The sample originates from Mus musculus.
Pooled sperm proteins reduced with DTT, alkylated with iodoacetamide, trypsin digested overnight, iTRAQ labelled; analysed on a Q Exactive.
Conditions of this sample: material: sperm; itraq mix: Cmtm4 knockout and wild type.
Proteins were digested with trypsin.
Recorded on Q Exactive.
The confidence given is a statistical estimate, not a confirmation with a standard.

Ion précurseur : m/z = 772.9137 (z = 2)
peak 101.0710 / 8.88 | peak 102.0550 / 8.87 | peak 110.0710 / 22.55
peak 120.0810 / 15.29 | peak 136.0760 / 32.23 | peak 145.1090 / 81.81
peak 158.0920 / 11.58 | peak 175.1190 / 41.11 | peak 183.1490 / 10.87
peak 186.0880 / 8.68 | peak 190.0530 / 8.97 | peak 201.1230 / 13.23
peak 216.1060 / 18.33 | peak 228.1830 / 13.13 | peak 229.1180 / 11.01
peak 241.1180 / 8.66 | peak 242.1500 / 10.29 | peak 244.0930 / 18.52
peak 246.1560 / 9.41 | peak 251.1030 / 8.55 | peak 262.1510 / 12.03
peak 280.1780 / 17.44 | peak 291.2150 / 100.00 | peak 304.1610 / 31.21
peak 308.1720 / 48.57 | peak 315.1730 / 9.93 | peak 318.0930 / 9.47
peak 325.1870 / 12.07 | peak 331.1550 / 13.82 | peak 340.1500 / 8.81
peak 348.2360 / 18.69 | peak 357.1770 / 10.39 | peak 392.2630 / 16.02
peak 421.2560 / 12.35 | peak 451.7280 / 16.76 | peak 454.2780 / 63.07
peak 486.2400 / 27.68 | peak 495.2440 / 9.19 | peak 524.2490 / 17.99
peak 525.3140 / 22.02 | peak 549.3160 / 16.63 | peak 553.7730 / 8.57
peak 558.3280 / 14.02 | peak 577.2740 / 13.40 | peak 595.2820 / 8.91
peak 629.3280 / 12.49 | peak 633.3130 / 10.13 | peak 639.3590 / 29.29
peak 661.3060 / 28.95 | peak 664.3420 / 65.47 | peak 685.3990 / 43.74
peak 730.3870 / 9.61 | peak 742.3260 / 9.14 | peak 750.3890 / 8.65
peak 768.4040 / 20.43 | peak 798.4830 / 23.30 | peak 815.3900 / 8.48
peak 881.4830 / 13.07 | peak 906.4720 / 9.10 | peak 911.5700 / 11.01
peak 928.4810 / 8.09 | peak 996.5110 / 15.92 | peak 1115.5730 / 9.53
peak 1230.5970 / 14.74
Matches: {"[+144.1021]-YLQDIENAYK[+144.1021]": "99%"}
Mass error: +0.2 ppm; Matched intensity: 47%; Source protein: NADH dehydrogenase [ubiquinone] 1 alpha subcomplex subunit 10, mitochondrial (Ndufa10, Q99LC3); Residues: 233-242; Neutral mass: 1543.813 Da; Stretches of unproven order: none
Annotation:
291.22 y1
454.28 y2
525.31 y3
639.36 y4
768.40 y5
881.48 y6
996.51 y7
308.17 b1
421.26 b2
549.32 b3
664.34 b4
906.47 b6
750.39 y5-H2O
280.18 a1
357.18 internal LQD
101.07 imm Q
102.06 imm E
136.08 imm Y
145.11 cleaved tag